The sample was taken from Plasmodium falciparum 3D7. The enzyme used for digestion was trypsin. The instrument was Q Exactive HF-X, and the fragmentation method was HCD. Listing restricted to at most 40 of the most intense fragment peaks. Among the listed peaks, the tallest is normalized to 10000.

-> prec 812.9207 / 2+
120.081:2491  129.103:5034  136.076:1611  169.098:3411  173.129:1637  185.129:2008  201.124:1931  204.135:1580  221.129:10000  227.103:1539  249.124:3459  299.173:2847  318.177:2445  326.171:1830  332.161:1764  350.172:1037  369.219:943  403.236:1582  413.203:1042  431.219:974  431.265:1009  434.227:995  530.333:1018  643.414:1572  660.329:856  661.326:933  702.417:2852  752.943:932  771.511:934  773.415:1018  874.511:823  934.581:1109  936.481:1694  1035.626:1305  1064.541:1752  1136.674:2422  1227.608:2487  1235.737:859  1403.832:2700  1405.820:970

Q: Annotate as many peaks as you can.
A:
660.329  y6
773.415  y7 +I
936.481  y8 +Y
1064.541  y9 +Q
1227.608  y10 +Y
185.129  b2 +AI
299.173  b3 +N
136.076  imm. Y

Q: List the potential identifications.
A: AINVYQYILEEGGR - 99%